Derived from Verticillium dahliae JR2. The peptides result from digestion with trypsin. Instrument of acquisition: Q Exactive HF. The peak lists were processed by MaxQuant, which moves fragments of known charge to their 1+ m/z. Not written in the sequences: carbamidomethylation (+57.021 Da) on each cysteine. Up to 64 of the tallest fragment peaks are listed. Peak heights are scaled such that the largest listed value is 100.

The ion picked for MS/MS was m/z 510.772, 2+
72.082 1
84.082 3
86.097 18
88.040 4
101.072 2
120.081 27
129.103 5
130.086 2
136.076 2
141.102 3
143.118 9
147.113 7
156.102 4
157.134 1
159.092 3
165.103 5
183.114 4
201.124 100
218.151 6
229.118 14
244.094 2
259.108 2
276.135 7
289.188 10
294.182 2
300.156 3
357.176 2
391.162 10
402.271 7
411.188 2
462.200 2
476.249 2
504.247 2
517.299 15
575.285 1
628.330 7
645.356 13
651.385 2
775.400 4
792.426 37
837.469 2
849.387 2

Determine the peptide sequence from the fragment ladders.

At charge 2+, a precursor m/z of 510.772 gives a neutral mass of 1019.529 Da.

Reading from the C-terminal end, the y series starts at water plus a proton (19.018):
y1 147.113: +128.095 = K
y2 218.151: +71.038 = A
y3 289.188: +71.037 = A
y4 402.271: +113.083 = L/I
y5 517.299: +115.028 = D
y6 645.356: +128.057 = Q
y7 792.426: +147.070 = F
Remainder from the last y ion to MH+: 228.11 = a gap consistent with D + L/I, or E + V, or M + P

b series (read from the N-terminus; start 1.007, a proton):
b2 229.118: +228.111 = a gap consistent with D + L/I, or E + V, or M + P
b4 504.247: +275.129 = a gap consistent with F + Q, or K + M(+15.99)

That gives [gap 228.111]FQDLAAK; these steps do not settle the rest. Leu and Ile weigh the same, so both are written L.

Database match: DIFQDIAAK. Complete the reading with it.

228.111 = DI (calculated 228.111)
Total: 1019.529 Da calculated, 1019.529 Da from the precursor.

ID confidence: 99%
Peak annotations: y1 147.113, y2 218.151, y3 289.188, y4 402.271, y5 517.299, y6 645.356, y7 792.426, b2 229.118, b4 504.247, y1-18 129.103, y1-17 130.086, y6-17 628.330, y7-17 775.400, a1 88.040, a2 201.124, a4 476.249, int(QD) 244.094, int(FQ) 276.135, int(DIA) 300.156, int(QDI) 357.176, int(FQD) 391.162, imm. K-17 84.082, imm. L/I 86.097, imm. Q 101.072, imm. F 120.081